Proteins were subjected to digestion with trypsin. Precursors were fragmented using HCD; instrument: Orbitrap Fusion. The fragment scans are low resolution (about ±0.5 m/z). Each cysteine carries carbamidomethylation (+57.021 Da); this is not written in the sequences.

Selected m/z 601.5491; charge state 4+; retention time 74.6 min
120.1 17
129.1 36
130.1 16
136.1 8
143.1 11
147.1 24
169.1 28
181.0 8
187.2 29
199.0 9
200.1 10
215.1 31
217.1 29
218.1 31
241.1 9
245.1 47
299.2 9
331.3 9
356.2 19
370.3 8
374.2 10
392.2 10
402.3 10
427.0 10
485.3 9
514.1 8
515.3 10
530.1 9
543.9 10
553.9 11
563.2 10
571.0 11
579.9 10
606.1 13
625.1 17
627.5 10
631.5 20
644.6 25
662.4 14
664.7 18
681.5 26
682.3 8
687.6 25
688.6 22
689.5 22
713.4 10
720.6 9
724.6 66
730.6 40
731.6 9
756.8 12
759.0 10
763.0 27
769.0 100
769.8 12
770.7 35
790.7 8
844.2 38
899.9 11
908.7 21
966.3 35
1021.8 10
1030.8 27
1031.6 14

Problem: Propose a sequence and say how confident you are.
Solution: VDEEDEFYKNTQDKFLAIAK (confidence 99%)

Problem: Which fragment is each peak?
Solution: imm(F) at 120.1, y1-H2O at 129.1, imm(Y) at 136.1, y1 at 147.1, a2 at 187.2, y2-H2O at 200.1, b2 at 215.1, y2 at 218.1, y3 at 331.3, y4 at 402.3, y5 at 515.3, y14+++ at 563.2, y11++ at 625.1, y6 at 662.4, y18+++ at 730.6, y19+++ at 769.0, y13++ at 770.7, y7 at 790.7, y14++ at 844.2, y15++ at 908.7, y16++ at 966.3, y17++ at 1030.8

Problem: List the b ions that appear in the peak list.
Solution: b2.